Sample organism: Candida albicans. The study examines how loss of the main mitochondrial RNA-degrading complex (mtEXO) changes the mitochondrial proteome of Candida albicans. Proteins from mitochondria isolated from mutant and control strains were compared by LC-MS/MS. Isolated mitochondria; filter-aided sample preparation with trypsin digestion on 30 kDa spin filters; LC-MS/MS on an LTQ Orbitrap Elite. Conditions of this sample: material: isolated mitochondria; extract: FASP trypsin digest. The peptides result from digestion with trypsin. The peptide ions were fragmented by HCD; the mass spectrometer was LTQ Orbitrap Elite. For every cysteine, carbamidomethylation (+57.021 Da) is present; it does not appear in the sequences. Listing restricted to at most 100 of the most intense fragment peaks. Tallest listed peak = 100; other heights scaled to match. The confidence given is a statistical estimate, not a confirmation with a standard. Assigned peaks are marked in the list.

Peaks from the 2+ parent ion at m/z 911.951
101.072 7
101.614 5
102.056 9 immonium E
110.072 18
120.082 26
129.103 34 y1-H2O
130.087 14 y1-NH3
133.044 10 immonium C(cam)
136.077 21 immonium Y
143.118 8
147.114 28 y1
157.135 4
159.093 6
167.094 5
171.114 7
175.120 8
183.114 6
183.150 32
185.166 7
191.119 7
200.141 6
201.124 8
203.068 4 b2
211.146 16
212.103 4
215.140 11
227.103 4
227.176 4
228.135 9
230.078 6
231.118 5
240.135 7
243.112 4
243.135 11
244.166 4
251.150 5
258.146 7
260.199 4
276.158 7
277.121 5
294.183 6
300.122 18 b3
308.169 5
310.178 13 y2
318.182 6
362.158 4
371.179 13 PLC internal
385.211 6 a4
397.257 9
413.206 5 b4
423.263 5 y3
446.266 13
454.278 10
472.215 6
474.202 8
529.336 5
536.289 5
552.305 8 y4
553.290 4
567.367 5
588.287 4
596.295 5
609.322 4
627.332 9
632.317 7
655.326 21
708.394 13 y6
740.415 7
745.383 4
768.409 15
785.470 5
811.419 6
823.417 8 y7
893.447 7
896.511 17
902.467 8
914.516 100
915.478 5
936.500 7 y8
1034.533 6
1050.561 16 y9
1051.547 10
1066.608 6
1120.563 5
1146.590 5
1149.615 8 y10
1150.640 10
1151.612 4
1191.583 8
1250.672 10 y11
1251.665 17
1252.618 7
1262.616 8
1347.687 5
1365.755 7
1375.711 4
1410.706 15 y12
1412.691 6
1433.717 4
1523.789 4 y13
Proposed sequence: SDPLCTVNLDGVEIYK (prob. 99%)
Molecular formula: C79H127N19O28S
Bond coverage: 13 of 15
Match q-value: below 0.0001
From protein: Uncharacterized protein (TCB3, A0A1D8PCX0)
Order not fixed by the main ion series: S1-D2, G11-V12
Another precursor seems to contribute: RPFTEGLNFEAIGLEK, 2+, precursor 910.99. Ions: y2 276.158, y4 446.266, b8 915.478, b10 1191.583, b11 1262.616, b12 1375.711